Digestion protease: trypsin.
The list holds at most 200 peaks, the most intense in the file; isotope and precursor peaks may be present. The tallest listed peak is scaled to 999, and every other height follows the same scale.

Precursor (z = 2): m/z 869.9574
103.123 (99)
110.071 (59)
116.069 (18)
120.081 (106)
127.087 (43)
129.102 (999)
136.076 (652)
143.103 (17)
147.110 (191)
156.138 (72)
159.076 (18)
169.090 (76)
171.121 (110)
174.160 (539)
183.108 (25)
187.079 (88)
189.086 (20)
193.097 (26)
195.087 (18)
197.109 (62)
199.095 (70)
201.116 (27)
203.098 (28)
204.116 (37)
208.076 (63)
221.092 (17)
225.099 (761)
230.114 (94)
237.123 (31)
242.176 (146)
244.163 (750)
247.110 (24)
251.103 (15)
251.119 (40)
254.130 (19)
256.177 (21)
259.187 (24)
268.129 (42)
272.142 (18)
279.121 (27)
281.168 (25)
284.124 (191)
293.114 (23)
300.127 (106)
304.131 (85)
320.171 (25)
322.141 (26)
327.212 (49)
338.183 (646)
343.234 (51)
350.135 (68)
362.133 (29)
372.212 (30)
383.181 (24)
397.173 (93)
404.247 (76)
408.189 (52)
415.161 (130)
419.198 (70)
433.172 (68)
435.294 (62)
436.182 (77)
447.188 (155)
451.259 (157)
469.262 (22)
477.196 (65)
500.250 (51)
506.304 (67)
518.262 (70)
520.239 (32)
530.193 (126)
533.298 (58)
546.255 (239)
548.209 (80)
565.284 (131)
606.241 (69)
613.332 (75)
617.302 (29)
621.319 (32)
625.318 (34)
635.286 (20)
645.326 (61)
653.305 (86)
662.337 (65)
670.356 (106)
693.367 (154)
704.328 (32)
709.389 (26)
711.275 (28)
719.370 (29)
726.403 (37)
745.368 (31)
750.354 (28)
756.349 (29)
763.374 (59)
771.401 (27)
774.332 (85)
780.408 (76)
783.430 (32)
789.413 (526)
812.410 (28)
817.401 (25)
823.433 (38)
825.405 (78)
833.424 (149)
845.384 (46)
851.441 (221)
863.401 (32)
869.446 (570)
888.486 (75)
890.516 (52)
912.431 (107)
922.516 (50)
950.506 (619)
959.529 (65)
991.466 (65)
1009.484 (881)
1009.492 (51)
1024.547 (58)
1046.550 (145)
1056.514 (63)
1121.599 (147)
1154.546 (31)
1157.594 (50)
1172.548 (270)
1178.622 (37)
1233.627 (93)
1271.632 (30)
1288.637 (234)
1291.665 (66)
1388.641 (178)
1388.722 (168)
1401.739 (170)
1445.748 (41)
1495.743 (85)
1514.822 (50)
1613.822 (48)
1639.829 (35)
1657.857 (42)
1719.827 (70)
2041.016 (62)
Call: SHIINQSAVPADYVPK, probability 99%
PTMs: none
Molecular formula: C78H123N21O24
Bond coverage: 12 of 15
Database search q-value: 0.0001
Observed mass: 1737.900 Da
Peak annotations:
147.11  y1 +K
244.16  y2 +P
343.23  y3 +V
506.30  y4 +Y
621.32  y5 +D
789.41  y7 +PA
888.49  y8 +V
959.53  y9 +A
1046.55  y10 +S
1288.64  y12 +NQ
1401.74  y13 +I
1514.82  y14 +I
225.10  b2 +SH
338.18  b3 +I
451.26  b4 +I
693.37  b6 +NQ
780.41  b7 +S
851.44  b8 +A
950.51  b9 +V
1233.63  b12 +PAD
1495.74  b14 +YV
129.10  y1-H2O
771.40  y7-H2O
1157.59  y11-NH3
1271.63  y12-NH3
320.17  b3-H2O
763.37  b7-NH3
833.42  b8-H2O
922.52  a9
159.08  int(SA)
284.12  int(PAD)
350.14  int(ADY)
447.19  int(PADY)
546.26  int(PADYV)
110.07  H immonium
136.08  Y immonium